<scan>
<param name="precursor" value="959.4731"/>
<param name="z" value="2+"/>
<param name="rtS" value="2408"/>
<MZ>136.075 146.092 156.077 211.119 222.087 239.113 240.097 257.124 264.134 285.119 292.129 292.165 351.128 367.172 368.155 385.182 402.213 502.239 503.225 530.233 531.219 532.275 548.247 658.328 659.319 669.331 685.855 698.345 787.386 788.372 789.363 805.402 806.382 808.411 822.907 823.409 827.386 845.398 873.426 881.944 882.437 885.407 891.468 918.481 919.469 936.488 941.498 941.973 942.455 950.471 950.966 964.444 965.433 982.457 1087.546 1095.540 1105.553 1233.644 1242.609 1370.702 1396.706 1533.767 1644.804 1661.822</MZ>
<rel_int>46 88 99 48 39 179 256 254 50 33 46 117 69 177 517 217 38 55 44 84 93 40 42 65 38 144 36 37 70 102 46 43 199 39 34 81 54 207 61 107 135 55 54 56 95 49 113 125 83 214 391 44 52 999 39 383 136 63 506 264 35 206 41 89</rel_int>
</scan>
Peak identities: y1 +H (156.077); y2 +E (285.119); y5 +LRD (669.331); y7 +SE (885.407); y8 +P (982.457); y9 +L (1095.540); y10 +F (1242.609); y11 +K (1370.702); y11^2 (685.855); y12 +Y (1533.767); y13 +Q (1661.822); b2 +QQ (257.124); b3 +Q (385.182); b4 +Y (548.247); b6 +KF (823.409); b7 +L (936.488); b14^2 (881.944); y8-H2O (964.444); y8-NH3 (965.433); y13-NH3 (1644.804); y13-NH3^2 (822.907); b2-H2O (239.113); b2-NH3 (240.097); b3-H2O (367.172); b3-NH3 (368.155); b4-H2O (530.233); b4-NH3 (531.219); b5-H2O (658.328); b5-NH3 (659.319); b6-H2O (805.402); b6-NH3 (806.382); b7-H2O (918.481); b7-NH3 (919.469); b13-H2O^2 (808.411); b14-NH3^2 (873.426); precursor-H2O^2 (950.471); precursor-NH3^2 (950.966); QY-CO internal (264.134); QY internal (292.129); YK internal (292.165); PSELRD internal (698.345); immonium Y (136.075); b14^2 13C (882.437)
Sequences that fit:
* QQQYKFLPSELRDEH, 99%
Mods: none | Formula: C85H128N24O27 | Calculated mass: 1916.9381 Da | Mass error: -3.3 ppm | Matched intensity: 81% | Bonds covered: 10 of 14 | Source protein: Talin-1 (TLN1, Q9Y490) | Organism: Homo sapiens | Observed mass: 1916.932 Da | Residues the ladder does not order: S9-E10, L11-D13

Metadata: The sample was taken from Homo sapiens. Sample details: clinical group: rheumatoid arthritis; material: CD14+ monocytes; method: LC-MS/MS Q Exactive. Note that fragmentation was by HCD.